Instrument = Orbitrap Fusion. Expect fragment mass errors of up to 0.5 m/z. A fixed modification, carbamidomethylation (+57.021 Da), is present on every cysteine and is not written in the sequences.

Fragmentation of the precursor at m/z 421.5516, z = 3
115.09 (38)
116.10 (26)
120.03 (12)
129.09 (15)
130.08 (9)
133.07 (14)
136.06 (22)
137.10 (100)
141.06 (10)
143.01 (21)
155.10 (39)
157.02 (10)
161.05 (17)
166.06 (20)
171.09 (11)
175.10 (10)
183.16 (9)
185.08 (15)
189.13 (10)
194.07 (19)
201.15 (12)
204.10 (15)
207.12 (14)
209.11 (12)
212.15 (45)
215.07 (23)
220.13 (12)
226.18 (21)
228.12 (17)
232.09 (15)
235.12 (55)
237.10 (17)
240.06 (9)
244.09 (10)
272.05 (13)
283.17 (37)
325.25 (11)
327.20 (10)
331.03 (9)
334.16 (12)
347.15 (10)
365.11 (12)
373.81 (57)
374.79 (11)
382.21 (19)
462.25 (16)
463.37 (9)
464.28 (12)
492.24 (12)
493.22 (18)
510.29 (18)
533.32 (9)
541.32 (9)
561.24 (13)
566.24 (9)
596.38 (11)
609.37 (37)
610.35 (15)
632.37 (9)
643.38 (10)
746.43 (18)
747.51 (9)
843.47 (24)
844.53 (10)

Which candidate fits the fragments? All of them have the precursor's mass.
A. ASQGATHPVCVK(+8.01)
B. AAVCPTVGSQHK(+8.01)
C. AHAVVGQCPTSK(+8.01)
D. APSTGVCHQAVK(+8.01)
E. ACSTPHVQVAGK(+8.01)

Best fit: E
Per candidate, the matched b and y ions number 6 for A, 5 for B, 7 for C, 3 for D and 12 for E.

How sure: very strong
Labelled peaks:
137.10 y1-H2O
373.81 y7^2
212.15 y2
155.10 y1
283.17 y3
609.37 y6
843.47 y8
382.21 y4
493.22 y5-NH3
510.29 y5
746.43 y7
232.09 b2
610.35 y6 iso1
204.10 a2
492.24 y5-H2O
596.38 y11^2
844.53 y8 iso1
747.51 y7 iso1